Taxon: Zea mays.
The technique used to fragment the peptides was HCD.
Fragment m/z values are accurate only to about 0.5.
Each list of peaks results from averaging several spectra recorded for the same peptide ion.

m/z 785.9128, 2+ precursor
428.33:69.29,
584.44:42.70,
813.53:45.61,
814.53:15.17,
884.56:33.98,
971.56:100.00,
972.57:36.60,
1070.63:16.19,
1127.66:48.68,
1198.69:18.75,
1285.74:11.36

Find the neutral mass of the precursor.
Evaluating 2 × (m/z − 1.00728) gives 1569.811 Da.

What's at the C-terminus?
Arginine (R)

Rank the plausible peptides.
LTASAGVSAGGDGVPVGR
Confidence: 99%

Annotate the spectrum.
  428.33 y4
  584.44 y6
  813.53 y9
  814.53 y9 13C
  884.56 y10
  971.56 y11
  972.57 y11 13C
  1070.63 y12
  1127.66 y13
  1198.69 y14
  1285.74 y15

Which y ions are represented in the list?
y4, y6, y9, y10, y11, y12, y13, y14 and y15.

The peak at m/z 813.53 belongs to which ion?
m/z 813.53 is labelled y9, which refers to the last 9 residues (GGDGVPVGR), charge 1+.

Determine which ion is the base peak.
m/z 971.56 is y11: the last 11 residues (SAGGDGVPVGR), charge 1+.